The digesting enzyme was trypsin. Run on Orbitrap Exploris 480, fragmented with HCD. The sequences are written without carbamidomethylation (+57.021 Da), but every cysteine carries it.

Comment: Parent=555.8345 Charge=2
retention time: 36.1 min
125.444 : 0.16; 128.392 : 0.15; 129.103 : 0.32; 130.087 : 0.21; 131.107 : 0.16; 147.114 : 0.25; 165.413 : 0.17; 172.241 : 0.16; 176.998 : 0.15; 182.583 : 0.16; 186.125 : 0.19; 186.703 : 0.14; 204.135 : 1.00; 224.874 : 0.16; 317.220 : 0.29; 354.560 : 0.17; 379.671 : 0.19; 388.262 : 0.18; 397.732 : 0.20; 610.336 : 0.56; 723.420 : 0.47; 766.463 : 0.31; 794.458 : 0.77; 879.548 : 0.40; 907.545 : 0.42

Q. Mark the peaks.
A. y1 147.114; y2 204.135; y3 317.220; y4 388.262; b5 610.336; b6 723.420; b7 794.458; b7^2 397.732; b8 907.545; y1-18 129.103; y1-17 130.087; y2-18 186.125; a7 766.463; a8 879.548

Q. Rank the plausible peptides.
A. ERLPNLALGK
Match probability: 0.99

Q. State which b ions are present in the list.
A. b5, b6, b7 and b8.